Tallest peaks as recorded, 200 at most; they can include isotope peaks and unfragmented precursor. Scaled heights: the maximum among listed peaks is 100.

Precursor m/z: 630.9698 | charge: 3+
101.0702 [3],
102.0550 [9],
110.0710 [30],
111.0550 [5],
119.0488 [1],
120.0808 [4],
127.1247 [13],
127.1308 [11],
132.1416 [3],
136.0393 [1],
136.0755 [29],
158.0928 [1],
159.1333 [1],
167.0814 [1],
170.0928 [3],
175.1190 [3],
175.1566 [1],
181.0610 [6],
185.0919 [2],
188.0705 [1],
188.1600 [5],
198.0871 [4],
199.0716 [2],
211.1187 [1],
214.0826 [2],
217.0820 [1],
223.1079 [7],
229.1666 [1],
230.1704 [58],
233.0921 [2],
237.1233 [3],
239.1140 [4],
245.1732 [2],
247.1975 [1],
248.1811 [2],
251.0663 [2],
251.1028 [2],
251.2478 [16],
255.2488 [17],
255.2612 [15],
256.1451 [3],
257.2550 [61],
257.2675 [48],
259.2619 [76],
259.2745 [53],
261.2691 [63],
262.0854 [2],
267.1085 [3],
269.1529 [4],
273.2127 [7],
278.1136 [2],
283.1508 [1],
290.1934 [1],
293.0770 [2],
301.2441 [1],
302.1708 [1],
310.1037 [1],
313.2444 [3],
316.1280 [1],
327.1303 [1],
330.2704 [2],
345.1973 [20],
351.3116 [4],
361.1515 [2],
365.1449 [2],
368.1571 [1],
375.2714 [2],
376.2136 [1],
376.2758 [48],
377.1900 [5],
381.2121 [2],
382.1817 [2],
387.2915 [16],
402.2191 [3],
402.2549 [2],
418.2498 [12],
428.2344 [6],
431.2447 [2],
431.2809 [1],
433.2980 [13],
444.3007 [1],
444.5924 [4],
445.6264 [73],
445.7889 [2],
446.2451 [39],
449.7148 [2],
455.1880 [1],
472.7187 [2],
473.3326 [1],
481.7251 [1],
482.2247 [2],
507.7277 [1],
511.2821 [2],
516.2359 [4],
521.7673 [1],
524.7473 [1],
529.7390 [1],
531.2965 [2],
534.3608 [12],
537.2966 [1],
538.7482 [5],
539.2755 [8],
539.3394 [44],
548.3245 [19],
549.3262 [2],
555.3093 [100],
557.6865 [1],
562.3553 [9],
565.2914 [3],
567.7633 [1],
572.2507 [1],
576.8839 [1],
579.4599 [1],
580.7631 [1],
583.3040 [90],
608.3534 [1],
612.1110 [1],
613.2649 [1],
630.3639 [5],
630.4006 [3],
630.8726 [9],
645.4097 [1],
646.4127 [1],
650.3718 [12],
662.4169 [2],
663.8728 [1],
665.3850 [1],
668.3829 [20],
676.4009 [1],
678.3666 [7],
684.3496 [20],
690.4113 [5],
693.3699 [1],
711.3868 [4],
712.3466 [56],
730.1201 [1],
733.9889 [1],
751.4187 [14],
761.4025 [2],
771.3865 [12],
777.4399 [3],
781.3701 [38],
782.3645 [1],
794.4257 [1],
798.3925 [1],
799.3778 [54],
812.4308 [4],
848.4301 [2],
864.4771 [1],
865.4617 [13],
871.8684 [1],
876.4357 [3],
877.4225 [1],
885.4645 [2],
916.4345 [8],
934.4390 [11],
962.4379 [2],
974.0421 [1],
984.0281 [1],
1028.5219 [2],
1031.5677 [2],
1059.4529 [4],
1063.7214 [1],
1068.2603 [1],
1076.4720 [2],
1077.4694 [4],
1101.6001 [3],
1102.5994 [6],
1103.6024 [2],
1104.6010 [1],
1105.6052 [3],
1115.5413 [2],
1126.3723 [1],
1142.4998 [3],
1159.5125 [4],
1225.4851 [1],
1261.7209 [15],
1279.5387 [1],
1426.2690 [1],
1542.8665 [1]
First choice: (tmt)-DTHESYNM(ox)EYK(tmt)
Conf.: 0.99
Other possibilities: none in contention
Modifications: a TMT 6/10/11-plex tag on the N-terminus, oxidation on M8 and a TMT 6/10/11-plex tag on K11; Elemental formula: C76[13C]8H125N17[15N]2O28S; Calculated monoisotopic mass: 1889.8871 Da; Error: +0.2 ppm; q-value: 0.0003; Source protein: Vitellogenin domain-containing protein (MGAL_10B076141, A0A8B6HLJ4); Position in protein: 980-990; Stretches of unproven order: none
Assigned peaks: 376.2758 (y1) | 539.3394 (y2) | 668.3829 (y3) | 516.2359 (y10+++) | 345.1973 (b1) | 446.2451 (b2) | 583.3040 (b3) | 712.3466 (b4) | 799.3778 (b5) | 962.4379 (b6) | 481.7251 (b6++) | 538.7482 (b7++) | 650.3718 (y3-H2O) | 751.4187 (y4-CH4SO) | 798.3925 (y4-NH3) | 865.4617 (y5-CH4SO) | 1028.5219 (y6-CH4SO) | 428.2344 (b2-H2O) | 565.2914 (b3-H2O) | 283.1508 (b3-H2O++) | 781.3701 (b5-H2O) | 472.7187 (b6-H2O++) | 1059.4529 (b7-NH3) | 529.7390 (b7-H2O++) | 418.2498 (a2) | 555.3093 (a3) | 684.3496 (a4) | 771.3865 (a5) | 199.0716 (int ES-H2O) | 211.1187 (int TH-CO) | 217.0820 (int ES) | 223.1079 (int SY-CO) | 233.0921 (int SY-H2O) | 239.1140 (int TH) | 251.1028 (int SY) | 262.0854 (int NM(ox)) | 267.1085 (int HE) | 278.1136 (int YN) | 365.1449 (int SYN) | 368.1571 (int THE) | 455.1880 (int THES) | 102.0550 (immonium E) | 110.0710 (immonium H) | 136.0755 (immonium Y) | 230.1704 (whole tag) | 127.1247 (reporter ion) | 127.1308 (reporter ion)

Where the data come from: The sample comes from Mytilus galloprovincialis. Sample conditions: material: oocytes; multiplexed conditions: seawater control, DMSO 1.5 M, ethylene glycol 1.5 M, each cryoprotectant with flash freezing or monitored slow freezing; fraction: 4. Protein digestion was performed with trypsin. Spectra were acquired on LTQ Orbitrap Elite.